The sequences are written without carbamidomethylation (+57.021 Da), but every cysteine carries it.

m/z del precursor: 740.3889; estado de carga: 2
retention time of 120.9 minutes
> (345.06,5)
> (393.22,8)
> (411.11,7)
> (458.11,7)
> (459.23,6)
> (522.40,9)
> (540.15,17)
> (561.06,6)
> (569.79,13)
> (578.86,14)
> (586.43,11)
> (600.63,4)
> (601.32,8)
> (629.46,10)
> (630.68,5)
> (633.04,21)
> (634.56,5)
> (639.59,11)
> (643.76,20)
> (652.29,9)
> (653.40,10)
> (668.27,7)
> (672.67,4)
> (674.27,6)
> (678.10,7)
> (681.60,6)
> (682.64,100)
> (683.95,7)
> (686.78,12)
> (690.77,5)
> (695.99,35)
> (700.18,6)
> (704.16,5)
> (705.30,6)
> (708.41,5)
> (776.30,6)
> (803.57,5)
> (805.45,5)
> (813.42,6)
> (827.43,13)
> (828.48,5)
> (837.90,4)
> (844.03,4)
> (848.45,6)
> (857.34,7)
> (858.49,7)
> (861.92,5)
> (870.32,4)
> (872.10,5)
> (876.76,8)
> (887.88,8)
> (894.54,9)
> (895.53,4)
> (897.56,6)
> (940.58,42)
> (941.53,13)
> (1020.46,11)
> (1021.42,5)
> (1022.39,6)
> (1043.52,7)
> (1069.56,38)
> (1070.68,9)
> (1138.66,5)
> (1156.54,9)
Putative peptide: DSAALQKLLESFSA, probability 0.99
PTMs: none
Formula: C65H106N16O23
Precursor mass error: +1.1 ppm
Intensity explained: 56%
Cleavages seen: 11 of 13
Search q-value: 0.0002
From protein: Small ribosomal subunit protein eS12A (rps1201, O14062)
Order not shown by the fragments: K7-L8
Matched peaks:
* 345.06 = b4
* 393.22 = y4-H2O
* 411.11 = y4
* 458.11 = b5
* 540.15 = y5
* 578.86 = b11(2+)
* 586.43 = b6
* 639.59 = y12(2+)
* 652.29 = b12(2+)
* 653.40 = y6
* 682.64 = y13(2+)
* 695.99 = b13(2+)
* 827.43 = b8
* 828.48 = b8 isotope
* 894.54 = y8
* 895.53 = y8 isotope
* 940.58 = b9
* 941.53 = b9 isotope
* 1069.56 = b10
* 1070.68 = b10 isotope
* 1138.66 = b11-H2O
* 1156.54 = b11

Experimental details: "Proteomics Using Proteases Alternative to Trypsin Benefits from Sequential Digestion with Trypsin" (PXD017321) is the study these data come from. The sample was taken from Schizosaccharomyces pombe OY26. Tandem mass spectra were obtained on LTQ Orbitrap Elite by means of CID fragmentation. Fragment masses are of low resolution, good to about 0.5 m/z.